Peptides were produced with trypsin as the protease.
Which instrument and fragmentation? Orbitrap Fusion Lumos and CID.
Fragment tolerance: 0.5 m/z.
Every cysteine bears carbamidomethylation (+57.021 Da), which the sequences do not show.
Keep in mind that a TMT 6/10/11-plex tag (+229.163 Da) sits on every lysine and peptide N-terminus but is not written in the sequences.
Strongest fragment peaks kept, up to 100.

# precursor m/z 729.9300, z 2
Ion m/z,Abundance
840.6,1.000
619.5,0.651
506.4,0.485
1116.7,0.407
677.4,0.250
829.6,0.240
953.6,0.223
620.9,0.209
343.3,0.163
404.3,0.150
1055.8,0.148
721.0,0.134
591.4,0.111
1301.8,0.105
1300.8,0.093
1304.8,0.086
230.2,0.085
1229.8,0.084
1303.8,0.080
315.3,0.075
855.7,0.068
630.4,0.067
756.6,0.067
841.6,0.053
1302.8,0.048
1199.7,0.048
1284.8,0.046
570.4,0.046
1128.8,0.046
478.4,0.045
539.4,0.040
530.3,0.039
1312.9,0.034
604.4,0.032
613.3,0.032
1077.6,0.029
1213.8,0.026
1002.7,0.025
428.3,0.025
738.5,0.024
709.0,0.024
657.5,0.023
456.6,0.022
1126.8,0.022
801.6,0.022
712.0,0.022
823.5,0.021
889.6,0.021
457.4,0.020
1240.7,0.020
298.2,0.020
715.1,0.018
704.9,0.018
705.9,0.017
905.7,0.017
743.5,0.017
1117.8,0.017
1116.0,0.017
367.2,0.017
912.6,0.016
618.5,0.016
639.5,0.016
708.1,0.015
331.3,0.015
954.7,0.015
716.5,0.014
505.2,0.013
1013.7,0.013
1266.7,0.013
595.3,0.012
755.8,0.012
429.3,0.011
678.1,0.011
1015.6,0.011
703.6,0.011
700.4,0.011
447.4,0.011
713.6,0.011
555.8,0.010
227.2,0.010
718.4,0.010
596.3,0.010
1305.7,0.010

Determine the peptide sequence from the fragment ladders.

The precursor's neutral mass is 1457.845 Da, given m/z 729.9300 and charge 2+.

y ladder (C-terminus first), start = water + proton (19.018):
y ion 404.3: +385.3 = a stretch of undetermined residues
y ion 630.4: +226.1 = tentatively E + P, or L/I + L/I, order unknown
y ion 840.6: +210.2 = tentatively L/I + P, order unknown
y ion 953.6: +113.0 = L/I
y ion 1116.7: +163.1 = Y
Interval from the last y ion to the full peptide (MH+): 342.2 = L/I with the terminal +229.16

In the b series, reading runs from the N-terminus and begins at a proton (1.007):
b1 343.3: +342.3 = L/I with the terminal +229.16
b2 506.4: +163.1 = Y
b3 619.5: +113.1 = L/I
b5 829.6: +210.1 = tentatively L/I + P, order unknown
b7 1055.8: +226.2 = tentatively E + P, or L/I + L/I, order unknown
b8 1126.8: +71.0 = A
b9 1213.8: +87.0 = S
b10 1284.8: +71.0 = A
Taking water and the last b ion from MH+ leaves 156.0 = R

Sequence with mass gaps: LYL[210.1][226.2]ASAR. Mass does not tell L from I, so L stands for either.

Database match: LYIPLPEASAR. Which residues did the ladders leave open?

- PL: calculated 210.137, observed 210.1
- PE: calculated 226.095, observed 226.2
Total: 1457.845 Da calculated, 1457.845 Da from the precursor.

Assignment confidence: 99%
Identified fragments: 343.3 b1, 404.3 y4, 478.4 a2, 506.4 b2, 591.4 a3, 613.3 y6-NH3, 619.5 b3, 630.4 y6, 721.0 p-H2O++, 801.6 a5, 823.5 y8-NH3, 829.6 b5, 840.6 y8, 841.6 y8 M+1, 953.6 y9, 954.7 y9 M+1, 1055.8 b7, 1116.7 y10, 1117.8 y10 M+1, 1126.8 b8, 1213.8 b9, 1284.8 b10